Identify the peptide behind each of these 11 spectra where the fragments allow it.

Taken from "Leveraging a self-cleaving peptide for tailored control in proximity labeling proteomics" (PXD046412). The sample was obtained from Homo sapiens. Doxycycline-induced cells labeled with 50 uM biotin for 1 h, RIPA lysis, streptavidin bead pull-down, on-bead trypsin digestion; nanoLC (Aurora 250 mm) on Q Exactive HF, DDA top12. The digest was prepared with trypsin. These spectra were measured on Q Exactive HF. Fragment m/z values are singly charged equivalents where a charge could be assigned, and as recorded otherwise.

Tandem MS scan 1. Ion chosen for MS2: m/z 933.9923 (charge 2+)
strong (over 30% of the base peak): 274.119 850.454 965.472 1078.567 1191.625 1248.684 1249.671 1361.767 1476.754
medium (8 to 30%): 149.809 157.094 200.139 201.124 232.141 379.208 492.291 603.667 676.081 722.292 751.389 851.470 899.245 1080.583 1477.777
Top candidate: GSFVDLGILDVMQIFGR (prob. 0.99)
Measured neutral mass: 1865.970 Da
Fragment matches: 232.141 -> y2 | 274.119 -> b3-H2O | 379.208 -> y3 | 492.291 -> y4 | 751.389 -> y6 | 850.454 -> y7 | 965.472 -> y8 | 1078.567 -> y9 | 1248.684 -> y11 | 1361.767 -> y12

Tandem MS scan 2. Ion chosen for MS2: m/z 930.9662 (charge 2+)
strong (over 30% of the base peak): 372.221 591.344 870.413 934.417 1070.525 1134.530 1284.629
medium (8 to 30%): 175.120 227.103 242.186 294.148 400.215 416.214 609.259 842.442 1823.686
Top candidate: LKGDVDVSLPEVEGEM(+15.99)K (prob. 0.90)
Measured neutral mass: 1859.918 Da
Fragment matches: 242.186 -> b2 | 294.148 -> y2 | 416.214 -> y4-CH4SO | 609.259 -> y5 | 934.417 -> y8 | 1134.530 -> y10 | 1284.629 -> y12-CH4SO

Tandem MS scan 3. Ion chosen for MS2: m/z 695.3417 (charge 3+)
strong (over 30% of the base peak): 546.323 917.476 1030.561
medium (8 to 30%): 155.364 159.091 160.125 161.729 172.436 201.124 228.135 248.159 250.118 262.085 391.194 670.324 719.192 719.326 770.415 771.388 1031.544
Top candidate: SDM(+15.99)NTVLNYIFSHAQVTK (prob. 0.90)
Measured neutral mass: 2083.003 Da
Fragment matches: 201.124 -> int(TV) | 228.135 -> int(LN) | 248.159 -> y2 | 262.085 -> int(M(+15.99)N) | 391.194 -> int(LNY) | 546.323 -> y5 | 770.415 -> y7 | 917.476 -> y8 | 1030.561 -> y9

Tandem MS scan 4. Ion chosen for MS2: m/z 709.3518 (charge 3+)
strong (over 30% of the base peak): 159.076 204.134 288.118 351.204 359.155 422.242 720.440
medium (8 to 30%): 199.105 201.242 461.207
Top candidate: ASEQAVFKC[+71.0371]EVSDEKVTGK (prob. 0.60)
Measured neutral mass: 2125.034 Da
Fragment matches: 159.076 -> b2 | 204.134 -> y2 | 288.118 -> b3

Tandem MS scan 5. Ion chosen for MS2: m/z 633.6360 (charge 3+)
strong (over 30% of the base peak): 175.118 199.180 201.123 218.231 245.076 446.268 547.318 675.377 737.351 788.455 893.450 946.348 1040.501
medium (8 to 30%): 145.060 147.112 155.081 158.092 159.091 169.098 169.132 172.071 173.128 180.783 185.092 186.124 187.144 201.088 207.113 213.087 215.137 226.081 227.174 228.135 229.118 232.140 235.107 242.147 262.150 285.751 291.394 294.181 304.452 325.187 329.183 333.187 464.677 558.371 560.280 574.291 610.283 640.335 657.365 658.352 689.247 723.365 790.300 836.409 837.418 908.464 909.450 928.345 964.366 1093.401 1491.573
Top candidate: M(+15.99)SSHTETSSFLQTLTGR (prob. 0.99)
Measured neutral mass: 1897.886 Da
Fragment matches: 158.092 -> y1-NH3 | 175.118 -> y1 | 232.140 -> y2 | 329.183 -> y6-H2O 2+ | 333.187 -> y3 | 446.268 -> y4 | 547.318 -> y5 | 657.365 -> y6-H2O | 658.352 -> y6-NH3 | 675.377 -> y6 | 689.247 -> b6 | 788.455 -> y7 | 790.300 -> b7 | 946.348 -> b9-H2O | 964.366 -> b9

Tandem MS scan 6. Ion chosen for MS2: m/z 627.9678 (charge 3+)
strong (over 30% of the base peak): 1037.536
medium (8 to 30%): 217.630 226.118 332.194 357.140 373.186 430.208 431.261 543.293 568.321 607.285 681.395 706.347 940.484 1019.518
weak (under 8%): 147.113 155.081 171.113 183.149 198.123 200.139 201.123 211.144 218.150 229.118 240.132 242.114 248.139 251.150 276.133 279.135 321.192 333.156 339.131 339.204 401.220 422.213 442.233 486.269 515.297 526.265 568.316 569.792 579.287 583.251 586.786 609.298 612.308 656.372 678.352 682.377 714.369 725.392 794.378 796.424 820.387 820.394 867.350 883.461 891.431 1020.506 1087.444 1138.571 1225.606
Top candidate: NGAGNRSSTSSIDSNISSK (prob. 0.90)
Measured neutral mass: 1880.882 Da
Fragment matches: 147.113 -> y1 | 217.630 -> y4 2+ | 569.792 -> y11 2+ | 820.394 -> y16 2+ | 1019.518 -> y10-H2O | 1020.506 -> y10-NH3 | 1037.536 -> y10 | 1138.571 -> y11 | 1225.606 -> y12

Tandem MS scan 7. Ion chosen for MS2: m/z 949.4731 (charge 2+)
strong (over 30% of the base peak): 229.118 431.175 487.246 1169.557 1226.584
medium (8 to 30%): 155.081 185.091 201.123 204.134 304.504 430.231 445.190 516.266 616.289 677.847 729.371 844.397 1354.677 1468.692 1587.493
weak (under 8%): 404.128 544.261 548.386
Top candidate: VESDLKGPEVDIEGPEGK (prob. 0.99)
Measured neutral mass: 1896.932 Da
Fragment matches: 155.081 -> int(GP) | 201.123 -> a2 | 204.134 -> y2 | 229.118 -> b2 | 430.231 -> y4 | 431.175 -> b4 | 445.190 -> int(ESDL) | 487.246 -> y5 | 516.266 -> a5 | 544.261 -> b5 | 616.289 -> y6 | 677.847 -> y13 2+ | 729.371 -> b7 | 844.397 -> y8 | 1169.557 -> b11 | 1226.584 -> y12 | 1354.677 -> y13 | 1468.692 -> b14

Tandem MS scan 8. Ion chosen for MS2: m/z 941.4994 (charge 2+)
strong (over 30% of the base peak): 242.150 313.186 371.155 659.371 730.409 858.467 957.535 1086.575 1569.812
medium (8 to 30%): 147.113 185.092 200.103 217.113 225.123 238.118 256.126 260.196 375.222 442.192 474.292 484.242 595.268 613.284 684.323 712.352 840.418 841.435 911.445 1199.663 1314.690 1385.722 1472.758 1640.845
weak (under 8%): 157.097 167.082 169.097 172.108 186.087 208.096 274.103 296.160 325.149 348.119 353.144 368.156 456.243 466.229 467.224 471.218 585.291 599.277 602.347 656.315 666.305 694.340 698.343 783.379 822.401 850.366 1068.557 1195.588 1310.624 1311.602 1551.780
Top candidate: IQAPSADLEVQAGQVDLK (prob. 0.99)
Measured neutral mass: 1880.984 Da
Fragment matches: 147.113 -> y1 | 157.097 -> int(PS-CO) | 167.082 -> int(PS-H2O) | 169.097 -> int(AP) | 172.108 -> int(QA-CO) | 185.092 -> int(PS) | 186.087 -> int(GQ) | 200.103 -> int(QA) | 225.123 -> b2-NH3 | 238.118 -> int(APS-H2O) | 242.150 -> b2 | 256.126 -> int(APS) | 260.196 -> y2 | 274.103 -> int(SAD) | 296.160 -> b3-NH3 | 313.186 -> b3 | 371.155 -> int(PSAD) | 375.222 -> y3 | 456.243 -> int(QVDL) | 474.292 -> y4 | 484.242 -> int(PSADL) | 602.347 -> y5 | 613.284 -> int(PSADLE) | 659.371 -> y6 | 666.305 -> b7-NH3 | 730.409 -> y7 | 841.435 -> y8-NH3 | 858.467 -> y8 | 957.535 -> y9 | 1068.557 -> y10-H2O | 1086.575 -> y10 | 1199.663 -> y11 | 1314.690 -> y12 | 1385.722 -> y13 | 1472.758 -> y14 | 1569.812 -> y15 | 1640.845 -> y16

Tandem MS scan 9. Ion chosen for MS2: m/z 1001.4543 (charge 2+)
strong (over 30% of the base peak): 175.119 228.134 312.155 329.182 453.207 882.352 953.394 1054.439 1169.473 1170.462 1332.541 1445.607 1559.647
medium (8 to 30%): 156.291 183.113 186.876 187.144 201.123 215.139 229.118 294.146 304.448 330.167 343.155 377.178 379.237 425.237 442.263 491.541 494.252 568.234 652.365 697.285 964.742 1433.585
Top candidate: EVTLNLYDTAGQEDYDR (prob. 0.99)
Measured neutral mass: 2000.894 Da
Fragment matches: 175.119 -> y1 | 187.144 -> int(TL-CO) | 201.123 -> a2 | 215.139 -> int(TL) | 228.134 -> int(LN) | 229.118 -> b2 | 312.155 -> b3-H2O | 329.182 -> int(TLN) | 330.167 -> b3 | 425.237 -> b4-H2O | 442.263 -> int(TLNL) | 453.207 -> y3 | 568.234 -> y4 | 652.365 -> b6-H2O | 697.285 -> y5 | 882.352 -> y7 | 953.394 -> y8 | 1054.439 -> y9 | 1169.473 -> y10 | 1332.541 -> y11 | 1445.607 -> y12 | 1559.647 -> y13

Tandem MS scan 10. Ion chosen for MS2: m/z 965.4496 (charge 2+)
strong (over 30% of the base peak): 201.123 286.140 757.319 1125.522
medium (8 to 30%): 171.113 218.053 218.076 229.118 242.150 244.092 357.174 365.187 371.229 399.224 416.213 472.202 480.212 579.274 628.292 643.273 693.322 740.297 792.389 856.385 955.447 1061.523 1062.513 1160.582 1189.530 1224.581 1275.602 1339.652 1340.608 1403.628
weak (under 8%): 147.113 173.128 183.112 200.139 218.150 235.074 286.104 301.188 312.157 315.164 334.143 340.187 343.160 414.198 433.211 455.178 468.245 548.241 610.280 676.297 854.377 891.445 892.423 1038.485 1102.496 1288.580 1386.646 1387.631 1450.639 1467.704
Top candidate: GIDIQDVSM(+15.99)VVNYDM(+15.99)AK (prob. 0.99)
Measured neutral mass: 1928.885 Da
Fragment matches: 147.113 -> y1 | 171.113 -> b2 | 200.139 -> y2-H2O | 201.123 -> y2-NH3 | 218.150 -> y2 | 229.118 -> int(ID) | 235.074 -> int(SM(+15.99)) | 242.150 -> int(IQ) | 244.092 -> int(QD) | 286.140 -> b3 | 301.188 -> y3-CH4SO | 334.143 -> int(VSM(+15.99)) | 343.160 -> int(QDV) | 357.174 -> int(DIQ) | 365.187 -> y3 | 371.229 -> a4 | 399.224 -> b4 | 416.213 -> y4-CH4SO | 433.211 -> int(VSM(+15.99)V) | 472.202 -> int(DIQD) | 480.212 -> y4 | 579.274 -> y5-CH4SO | 643.273 -> y5 | 693.322 -> y6-CH4SO | 740.297 -> y6-NH3 | 757.319 -> y6 | 792.389 -> y7-CH4SO | 856.385 -> y7 | 955.447 -> y8 | 1038.485 -> y9-CH4SO | 1102.496 -> y9 | 1125.522 -> y10-CH4SO | 1189.530 -> y10 | 1288.580 -> y11 | 1403.628 -> y12

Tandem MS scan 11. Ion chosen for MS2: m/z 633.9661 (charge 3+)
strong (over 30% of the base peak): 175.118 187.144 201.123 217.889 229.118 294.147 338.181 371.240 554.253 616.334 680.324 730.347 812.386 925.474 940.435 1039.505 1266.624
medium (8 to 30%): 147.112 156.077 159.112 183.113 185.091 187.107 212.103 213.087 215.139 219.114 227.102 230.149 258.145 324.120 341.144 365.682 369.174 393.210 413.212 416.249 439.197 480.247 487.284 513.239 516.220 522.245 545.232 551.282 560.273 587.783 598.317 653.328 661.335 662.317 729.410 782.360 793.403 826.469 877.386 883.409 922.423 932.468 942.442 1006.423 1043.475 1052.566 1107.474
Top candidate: RGREDESYNISEVMSK (prob. 0.30)
Measured neutral mass: 1898.876 Da
Fragment matches: 147.112 -> y1 | 545.232 -> b9-H2O 2+ | 662.317 -> y6-H2O | 680.324 -> y6 | 793.403 -> y7 | 877.386 -> b15 2+ | 1107.474 -> b9